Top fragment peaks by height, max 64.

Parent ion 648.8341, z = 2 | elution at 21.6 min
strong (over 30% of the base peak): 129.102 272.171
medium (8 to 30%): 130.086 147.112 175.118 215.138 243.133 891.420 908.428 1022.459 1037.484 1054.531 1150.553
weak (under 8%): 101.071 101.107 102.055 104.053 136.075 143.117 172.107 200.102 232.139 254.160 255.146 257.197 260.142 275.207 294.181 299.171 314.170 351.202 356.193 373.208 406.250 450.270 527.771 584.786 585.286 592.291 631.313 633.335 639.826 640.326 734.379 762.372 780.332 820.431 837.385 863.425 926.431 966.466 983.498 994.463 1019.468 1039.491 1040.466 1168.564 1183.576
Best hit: LEAYREEMKK [0.99]
Modifications: none
Monoisotopic mass: 1295.6544 Da
Mass error: -0.6 ppm
Share of listed intensity explained: 55%
Bonds covered: 9 of 9
Protein: TFAM (MEDL_12468, A0A8S3QLQ9)
Residues: 115-124
Organism: Mytilus edulis
Observed mass: 1295.654 Da
Residues the ladder does not order: none
Annotated peaks:
  147.112 y1+
  275.207 y2+
  406.250 y3+
  820.431 y6+
  983.498 y7+
  1054.531 y8+
  527.771 y8++
  1183.576 y9+
  592.291 y9++
  243.133 b2+
  314.170 b3+
  633.335 b5+
  762.372 b6+
  891.420 b7+
  1022.459 b8+
  1150.553 b9+
  129.102 y1-H2O+
  130.086 y1-NH3+
  257.197 y2-H2O+
  966.466 y7-NH3+
  215.138 a2+
  734.379 a6+
  863.425 a7+
  994.463 a8+
  639.826 p-H2O++
  640.326 p-NH3++
  260.142 int(MK)
  101.107 immonium K
  102.055 immonium E
  104.053 immonium M
  136.075 immonium Y

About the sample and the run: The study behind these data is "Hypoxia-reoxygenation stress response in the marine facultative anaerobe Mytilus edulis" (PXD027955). The sample was obtained from Mytilus edulis. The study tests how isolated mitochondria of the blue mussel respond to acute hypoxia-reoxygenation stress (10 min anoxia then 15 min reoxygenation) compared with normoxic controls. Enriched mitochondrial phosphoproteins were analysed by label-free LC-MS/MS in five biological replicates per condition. Conditions of this sample: material: digestive gland mitochondria; extract: phosphoprotein enrichment; treatment: hypoxia-reoxygenation (10 min anoxia, 15 min reoxygenation). Peptides were produced with trypsin as the protease. Instrument: Q Exactive.